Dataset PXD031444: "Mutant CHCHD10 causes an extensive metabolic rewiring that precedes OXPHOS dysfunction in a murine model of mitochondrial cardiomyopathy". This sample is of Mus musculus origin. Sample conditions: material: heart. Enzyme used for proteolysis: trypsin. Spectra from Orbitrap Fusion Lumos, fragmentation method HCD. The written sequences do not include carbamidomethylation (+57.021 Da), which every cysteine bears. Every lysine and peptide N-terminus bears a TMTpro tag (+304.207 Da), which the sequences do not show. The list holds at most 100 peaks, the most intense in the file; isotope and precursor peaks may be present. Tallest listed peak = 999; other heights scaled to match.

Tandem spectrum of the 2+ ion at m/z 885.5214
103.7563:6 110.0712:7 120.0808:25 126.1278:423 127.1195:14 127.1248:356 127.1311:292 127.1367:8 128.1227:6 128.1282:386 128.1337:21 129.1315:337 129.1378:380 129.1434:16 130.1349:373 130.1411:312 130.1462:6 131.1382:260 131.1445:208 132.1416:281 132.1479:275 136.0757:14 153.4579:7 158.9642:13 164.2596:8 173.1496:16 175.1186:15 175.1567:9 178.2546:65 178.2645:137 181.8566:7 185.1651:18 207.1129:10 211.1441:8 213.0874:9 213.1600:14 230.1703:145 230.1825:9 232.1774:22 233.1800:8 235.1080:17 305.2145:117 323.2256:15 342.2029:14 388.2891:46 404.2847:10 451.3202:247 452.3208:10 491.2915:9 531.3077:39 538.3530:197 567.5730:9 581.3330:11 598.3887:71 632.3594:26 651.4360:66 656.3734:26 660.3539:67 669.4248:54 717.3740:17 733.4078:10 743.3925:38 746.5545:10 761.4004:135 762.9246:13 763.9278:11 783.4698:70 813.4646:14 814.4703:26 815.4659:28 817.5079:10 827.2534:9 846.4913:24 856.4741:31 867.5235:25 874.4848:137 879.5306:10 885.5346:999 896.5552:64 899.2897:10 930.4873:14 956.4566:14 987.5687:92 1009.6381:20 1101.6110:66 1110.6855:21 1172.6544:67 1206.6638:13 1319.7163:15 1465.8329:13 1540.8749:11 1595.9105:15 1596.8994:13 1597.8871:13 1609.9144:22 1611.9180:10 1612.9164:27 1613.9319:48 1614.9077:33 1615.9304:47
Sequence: PEETILNAFK (prob. 99%)
Bond coverage: 8 of 9
Organism: Mus musculus
Order not fixed by the main ion series: P1-E2
Peak labels: 120.0808 immonium F, 126.1278 reporter, 127.1195 reporter, 127.1248 reporter, 127.1311 reporter, 127.1367 reporter, 128.1227 reporter, 128.1282 reporter, 128.1337 reporter, 129.1315 reporter, 129.1378 reporter, 129.1434 reporter, 130.1349 reporter, 130.1411 reporter, 130.1462 reporter, 131.1382 reporter, 131.1445 reporter, 132.1416 reporter, 132.1479 reporter, 305.2145 intact tag, 451.3202 y1, 452.3208 y1 iso1, 531.3077 b2, 598.3887 y2, 632.3594 a3, 660.3539 b3, 669.4248 y3, 733.4078 a4, 743.3925 b4-H2O, 761.4004 b4, 783.4698 y4, 846.4913 a5, 856.4741 b5-H2O, 874.4848 b5, 879.5306 y5-NH3, 896.5552 y5, 987.5687 b6, 1009.6381 y6, 1101.6110 b7, 1110.6855 y7, 1172.6544 b8, 1319.7163 b9